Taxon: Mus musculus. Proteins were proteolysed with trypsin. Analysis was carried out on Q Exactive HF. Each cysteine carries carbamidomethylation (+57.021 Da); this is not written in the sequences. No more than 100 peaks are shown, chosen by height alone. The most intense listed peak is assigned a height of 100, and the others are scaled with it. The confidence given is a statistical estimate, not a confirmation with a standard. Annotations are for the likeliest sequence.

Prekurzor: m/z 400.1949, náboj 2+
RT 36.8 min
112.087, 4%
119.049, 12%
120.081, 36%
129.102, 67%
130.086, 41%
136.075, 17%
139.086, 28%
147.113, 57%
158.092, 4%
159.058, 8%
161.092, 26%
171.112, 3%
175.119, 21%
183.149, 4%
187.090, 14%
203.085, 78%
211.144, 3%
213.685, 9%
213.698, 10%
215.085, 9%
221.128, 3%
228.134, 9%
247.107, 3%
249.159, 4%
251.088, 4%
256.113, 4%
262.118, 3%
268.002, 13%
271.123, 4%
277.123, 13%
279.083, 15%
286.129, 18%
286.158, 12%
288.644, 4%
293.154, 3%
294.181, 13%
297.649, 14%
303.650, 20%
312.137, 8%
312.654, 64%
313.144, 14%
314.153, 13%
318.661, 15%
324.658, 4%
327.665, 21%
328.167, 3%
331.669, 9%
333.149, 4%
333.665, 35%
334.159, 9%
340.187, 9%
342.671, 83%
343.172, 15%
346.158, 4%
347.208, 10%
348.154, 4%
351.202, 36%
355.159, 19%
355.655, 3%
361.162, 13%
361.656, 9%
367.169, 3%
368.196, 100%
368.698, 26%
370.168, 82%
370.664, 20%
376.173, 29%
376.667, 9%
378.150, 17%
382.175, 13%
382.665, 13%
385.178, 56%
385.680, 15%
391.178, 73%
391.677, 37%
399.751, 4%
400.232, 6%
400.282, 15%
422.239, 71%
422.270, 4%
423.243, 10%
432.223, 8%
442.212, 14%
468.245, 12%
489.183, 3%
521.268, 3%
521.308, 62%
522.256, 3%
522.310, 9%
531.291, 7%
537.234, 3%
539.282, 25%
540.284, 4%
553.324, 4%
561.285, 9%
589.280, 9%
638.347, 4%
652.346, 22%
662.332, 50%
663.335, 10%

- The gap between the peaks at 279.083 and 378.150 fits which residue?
  The residue mass of valine (V) is 99.068, which matches the gap of 99.067.

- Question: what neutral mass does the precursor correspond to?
  798.375 Da, the result of (m/z minus 1.00728) times 2.

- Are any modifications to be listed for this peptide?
  Yes; oxidation on M1.

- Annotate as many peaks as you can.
  y(1) +K at 147.113; y(2) +F at 294.181; y(3) +G at 351.202; y(4) +A at 422.239; y(5) +V at 521.308; y(6) +M at 652.346; b(2) +M(ox)M at 279.083; b(3) +V at 378.150; y(1)-H2O at 129.102; y(1)-NH3 at 130.086; b(2)-CH4SO at 215.085; b(3)-CH4SO at 314.153; b(5)-CH4SO at 442.212; b(6)-CH4SO at 589.280; a(2) at 251.088; precursor-CH4SO 2+ at 368.196; int. VAG at 228.134; imm F at 120.081; precursor-CH4SO 2+ M+1 at 368.698; y(4) M+1 at 423.243; y(5) M+1 at 522.310

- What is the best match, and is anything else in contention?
    M(ox)MVAGFK, probability 0.98

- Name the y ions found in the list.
  y1, y2, y3, y4, y5 and y6.